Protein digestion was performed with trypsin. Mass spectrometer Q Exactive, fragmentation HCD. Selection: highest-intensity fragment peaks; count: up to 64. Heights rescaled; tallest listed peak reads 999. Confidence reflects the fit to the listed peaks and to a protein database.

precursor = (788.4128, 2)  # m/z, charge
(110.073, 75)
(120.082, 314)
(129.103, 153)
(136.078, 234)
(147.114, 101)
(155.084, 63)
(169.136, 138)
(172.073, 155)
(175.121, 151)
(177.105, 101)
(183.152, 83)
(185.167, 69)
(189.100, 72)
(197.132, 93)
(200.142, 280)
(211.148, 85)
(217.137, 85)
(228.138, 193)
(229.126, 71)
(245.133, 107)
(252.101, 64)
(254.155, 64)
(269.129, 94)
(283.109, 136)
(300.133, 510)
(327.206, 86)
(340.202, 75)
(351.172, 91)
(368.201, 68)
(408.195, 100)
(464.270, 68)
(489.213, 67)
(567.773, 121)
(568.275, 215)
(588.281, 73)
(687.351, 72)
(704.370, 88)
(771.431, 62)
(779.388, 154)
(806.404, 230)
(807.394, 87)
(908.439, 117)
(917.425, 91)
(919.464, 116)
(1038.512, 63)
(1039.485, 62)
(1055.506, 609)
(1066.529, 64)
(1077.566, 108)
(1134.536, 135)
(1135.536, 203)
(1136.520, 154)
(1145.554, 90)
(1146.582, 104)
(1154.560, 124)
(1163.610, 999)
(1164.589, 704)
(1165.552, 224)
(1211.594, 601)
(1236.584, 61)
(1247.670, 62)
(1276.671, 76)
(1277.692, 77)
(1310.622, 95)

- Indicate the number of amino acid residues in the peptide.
  13 residues long.

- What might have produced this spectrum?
  GNQLPFIGFTYYR, probability 99%

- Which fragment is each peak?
  y9 1163.610; b3 300.133; immonium F 120.082; immonium Y 136.078; y6 806.404; b2 172.073; precursor-H2O^2+ 779.388; y1 175.121; b3-NH3 283.109; y7 919.464; y9-NH3 1146.582; y10 1276.671; y8 1066.529

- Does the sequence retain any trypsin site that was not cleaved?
  Count: 0.